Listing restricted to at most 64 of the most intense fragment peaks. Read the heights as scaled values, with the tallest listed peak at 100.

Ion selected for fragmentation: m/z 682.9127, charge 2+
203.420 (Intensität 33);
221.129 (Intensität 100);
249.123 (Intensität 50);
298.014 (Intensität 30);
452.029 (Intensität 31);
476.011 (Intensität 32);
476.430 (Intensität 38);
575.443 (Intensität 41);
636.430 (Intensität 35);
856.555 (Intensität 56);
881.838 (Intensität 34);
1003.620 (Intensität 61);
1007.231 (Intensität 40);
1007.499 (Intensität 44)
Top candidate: TFLFLEQLILK
Confidence in the match: probable, 90%
Mods: none
Formula: C68H109N13O16
Theoretical neutral mass: 1363.8115 Da
Error: -0.5 ppm
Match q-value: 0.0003
From protein: 60S ribosomal export protein NMD3 (NMD3, P38861)
Residues: 170-180
Taxon: Saccharomyces cerevisiae
Measured neutral mass: 1363.811 Da
Residues the ladder does not order: T1-F2, L5-K11
Fragment assignments:
203.420 (Intensität 33) = ?;
221.129 (Intensität 100) = a2;
249.123 (Intensität 50) = b2;
298.014 (Intensität 30) = ?;
452.029 (Intensität 31) = ?;
476.011 (Intensität 32) = ?;
476.430 (Intensität 38) = ?;
575.443 (Intensität 41) = ?;
636.430 (Intensität 35) = ?;
856.555 (Intensität 56) = y7;
881.838 (Intensität 34) = ?;
1003.620 (Intensität 61) = y8;
1007.231 (Intensität 40) = ?;
1007.499 (Intensität 44) = ?

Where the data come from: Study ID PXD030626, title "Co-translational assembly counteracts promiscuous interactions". Organism: Saccharomyces cerevisiae. Recorded for this sample: material: affinity pull-down eluate. The proteins were cleaved with trypsin. MS instrument: Orbitrap Fusion Lumos. Fragment m/z values are singly charged equivalents where a charge could be assigned, and as recorded otherwise.